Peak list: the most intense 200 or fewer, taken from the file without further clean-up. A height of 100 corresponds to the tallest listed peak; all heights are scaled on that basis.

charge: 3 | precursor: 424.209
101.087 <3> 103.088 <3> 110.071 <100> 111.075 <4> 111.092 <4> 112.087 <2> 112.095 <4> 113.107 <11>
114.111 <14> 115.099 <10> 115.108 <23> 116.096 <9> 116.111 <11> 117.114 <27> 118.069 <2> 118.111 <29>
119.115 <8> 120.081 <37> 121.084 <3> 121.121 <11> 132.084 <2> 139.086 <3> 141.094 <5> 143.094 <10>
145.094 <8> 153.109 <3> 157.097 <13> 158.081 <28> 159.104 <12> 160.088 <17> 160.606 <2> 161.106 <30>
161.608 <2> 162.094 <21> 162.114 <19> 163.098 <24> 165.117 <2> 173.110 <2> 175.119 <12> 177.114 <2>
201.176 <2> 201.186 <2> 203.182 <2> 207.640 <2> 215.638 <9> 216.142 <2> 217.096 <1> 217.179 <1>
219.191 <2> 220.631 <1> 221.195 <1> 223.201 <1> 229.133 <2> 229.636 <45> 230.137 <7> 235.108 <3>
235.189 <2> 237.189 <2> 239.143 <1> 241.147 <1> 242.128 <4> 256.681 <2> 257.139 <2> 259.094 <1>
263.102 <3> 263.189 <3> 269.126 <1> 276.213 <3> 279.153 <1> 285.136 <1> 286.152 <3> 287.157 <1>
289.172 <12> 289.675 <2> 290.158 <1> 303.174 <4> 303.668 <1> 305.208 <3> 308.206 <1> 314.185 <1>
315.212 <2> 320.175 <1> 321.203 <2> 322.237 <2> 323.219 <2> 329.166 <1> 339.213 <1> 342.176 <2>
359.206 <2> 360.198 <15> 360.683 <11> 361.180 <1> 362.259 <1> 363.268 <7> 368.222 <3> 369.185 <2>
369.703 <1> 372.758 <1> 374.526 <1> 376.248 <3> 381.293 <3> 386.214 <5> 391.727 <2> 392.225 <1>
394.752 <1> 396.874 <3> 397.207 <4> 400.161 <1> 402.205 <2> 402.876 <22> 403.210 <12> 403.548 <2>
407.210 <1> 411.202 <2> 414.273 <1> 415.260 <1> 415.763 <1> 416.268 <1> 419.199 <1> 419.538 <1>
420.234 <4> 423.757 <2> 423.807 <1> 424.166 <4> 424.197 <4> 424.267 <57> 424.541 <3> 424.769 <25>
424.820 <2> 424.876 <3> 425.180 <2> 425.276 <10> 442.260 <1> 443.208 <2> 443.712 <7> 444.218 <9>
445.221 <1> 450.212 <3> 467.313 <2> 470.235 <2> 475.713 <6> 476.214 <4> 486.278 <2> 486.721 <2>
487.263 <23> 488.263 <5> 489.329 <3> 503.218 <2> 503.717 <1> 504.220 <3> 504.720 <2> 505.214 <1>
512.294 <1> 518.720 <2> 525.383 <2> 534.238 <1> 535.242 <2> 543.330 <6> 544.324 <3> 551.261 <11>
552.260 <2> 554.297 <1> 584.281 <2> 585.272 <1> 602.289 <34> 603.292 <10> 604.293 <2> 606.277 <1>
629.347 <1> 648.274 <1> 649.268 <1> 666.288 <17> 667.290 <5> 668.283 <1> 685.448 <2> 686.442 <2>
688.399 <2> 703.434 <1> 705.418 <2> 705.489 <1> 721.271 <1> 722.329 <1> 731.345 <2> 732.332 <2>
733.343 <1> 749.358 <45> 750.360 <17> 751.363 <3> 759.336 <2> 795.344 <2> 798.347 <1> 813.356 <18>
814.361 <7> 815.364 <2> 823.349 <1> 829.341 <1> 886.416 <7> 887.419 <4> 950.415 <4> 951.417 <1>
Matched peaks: 175.119 y1, 303.174 y2, 450.212 y3, 551.261 y4, 666.288 y5, 813.356 y6, 229.636 b1(2+), 360.683 b3(2+), 411.202 b4(2+), 286.152 y2-17, 386.214 y3-64, 217.096 y3-17(2+), 487.263 y4-64, 534.238 y4-17, 602.289 y5-64, 648.274 y5-18, 649.268 y5-17, 749.358 y6-64, 795.344 y6-18, 402.205 b4-18(2+), 475.713 b5-18(2+), 402.876 precursor-64(3+), 110.071 Imm-H, 112.087 Imm-R-17, 113.107 reporter ion, 114.111 reporter ion, 115.108 reporter ion, 116.111 reporter ion, 117.114 reporter ion, 118.111 reporter ion, 119.115 reporter ion, 121.121 reporter ion, 111.075 Imm-H M+1, 230.137 b1(2+) M+1, 287.157 y2-17 M+1, 403.210 precursor-64(3+) M+1, 403.548 precursor-64(3+) M+2, 476.214 b5-18(2+) M+1, 488.263 y4-64 M+1, 552.260 y4 M+1, 603.292 y5-64 M+1, 604.293 y5-64 M+2, 667.290 y5 M+1, 750.360 y6-64 M+1, 751.363 y6-64 M+2, 814.361 y6 M+1, 815.364 y6 M+2
Candidate sequences:
- [+304.2054]-H[+15.9949]FDTM[+15.9949]QR: highly likely
Intensity explained: 47%
Bonds covered: 6 of 6
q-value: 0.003
Protein: Iron starvation induced protein (ISIP2A, B7FYL2)
Measured neutral mass: 1269.605 Da
Residues whose order the peaks leave open: none

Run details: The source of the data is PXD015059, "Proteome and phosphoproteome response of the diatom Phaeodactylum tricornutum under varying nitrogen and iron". organism=Phaeodactylum tricornutum. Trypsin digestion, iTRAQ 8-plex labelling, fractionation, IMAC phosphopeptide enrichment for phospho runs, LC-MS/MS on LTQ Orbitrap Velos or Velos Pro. Experimental condition: material: cells. Digestion protease: trypsin. Measurements were performed with LTQ Orbitrap Velos as the instrument.